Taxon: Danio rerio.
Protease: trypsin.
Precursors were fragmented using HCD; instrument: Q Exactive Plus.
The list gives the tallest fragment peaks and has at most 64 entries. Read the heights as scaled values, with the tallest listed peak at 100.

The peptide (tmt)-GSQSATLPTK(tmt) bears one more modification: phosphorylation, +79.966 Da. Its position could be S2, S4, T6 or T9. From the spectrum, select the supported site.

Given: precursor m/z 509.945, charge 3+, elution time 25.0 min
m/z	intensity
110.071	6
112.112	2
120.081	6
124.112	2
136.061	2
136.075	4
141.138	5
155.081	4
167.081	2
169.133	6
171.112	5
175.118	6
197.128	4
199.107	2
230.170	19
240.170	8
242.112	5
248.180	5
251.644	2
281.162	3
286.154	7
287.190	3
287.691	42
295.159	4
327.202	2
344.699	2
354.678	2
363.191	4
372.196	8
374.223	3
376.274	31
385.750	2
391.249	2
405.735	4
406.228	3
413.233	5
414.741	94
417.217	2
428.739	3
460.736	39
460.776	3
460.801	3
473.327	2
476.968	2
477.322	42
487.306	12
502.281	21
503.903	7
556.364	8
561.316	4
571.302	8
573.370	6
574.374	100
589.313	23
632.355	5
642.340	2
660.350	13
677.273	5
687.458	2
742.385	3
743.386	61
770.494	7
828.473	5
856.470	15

T6 carries the modification: (tmt)-GSQSAT(ph)LPTK(tmt). Ion evidence (b4 at 589.313 and b5 at 660.350) fits T6, not S4. y3^2+ at 287.691, y2 at 477.322 and y3 at 574.374 can be explained by T6 but not by T9. Placement on T6 fits b3 at 502.281, b4 at 589.313 and b5 at 660.350; placement on S2 does not.

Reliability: 0.99
Annotated peaks: y1 (376.274), y2 (477.322), y3 (574.374), y3^2+ (287.691), y4 (687.458), b1 (287.190), b2 (374.223), b3 (502.281), b4 (589.313), b5 (660.350), y3-H2O (556.364), y5-H3PO4 (770.494), y5-H3PO4^2+ (385.750), b4-H2O (571.302), b5-H2O (642.340), b6-H3PO4 (743.386), b7-H3PO4 (856.470), a4 (561.316), a5 (632.355), PT-CO internal (171.112), PT internal (199.107), tag ion (230.170)